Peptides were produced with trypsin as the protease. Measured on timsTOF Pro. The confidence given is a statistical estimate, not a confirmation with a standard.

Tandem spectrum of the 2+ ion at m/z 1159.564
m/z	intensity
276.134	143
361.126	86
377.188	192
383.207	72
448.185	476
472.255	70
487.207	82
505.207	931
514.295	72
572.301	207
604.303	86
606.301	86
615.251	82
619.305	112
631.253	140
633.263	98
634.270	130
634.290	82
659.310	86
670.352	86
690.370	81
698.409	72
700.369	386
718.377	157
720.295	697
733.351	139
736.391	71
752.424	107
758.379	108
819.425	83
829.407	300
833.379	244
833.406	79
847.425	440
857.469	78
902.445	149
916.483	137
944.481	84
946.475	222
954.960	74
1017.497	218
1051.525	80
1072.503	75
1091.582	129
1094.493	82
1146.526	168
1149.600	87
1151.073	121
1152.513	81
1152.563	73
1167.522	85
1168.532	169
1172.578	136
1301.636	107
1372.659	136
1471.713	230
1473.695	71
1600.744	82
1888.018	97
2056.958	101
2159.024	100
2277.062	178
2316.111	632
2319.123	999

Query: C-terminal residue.
A, alanine.

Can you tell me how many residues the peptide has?
A total of 21 residues.

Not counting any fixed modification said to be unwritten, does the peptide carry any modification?
Yes (propionamide on C20).

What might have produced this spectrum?
FQTIDIEPDIEALLSQGPSC(+71.04)A
Confidence: firm
Runners-up: none in contention

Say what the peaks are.
276.134: b2, 377.188: b3, 448.185: y4, 472.255: b4-H2O, 505.207: y5, 615.251: y6-H2O, 633.263: y6, 700.369: b6-H2O, 718.377: b6, 720.295: y7, 819.425: a7, 829.407: b7-H2O, 833.379: y8, 847.425: b7, 944.481: b8, 946.475: y9, 1017.497: y10, 1146.526: y11, 1172.578: b10, 1301.636: b11, 1372.659: b12, 1471.713: y14, 1600.744: y15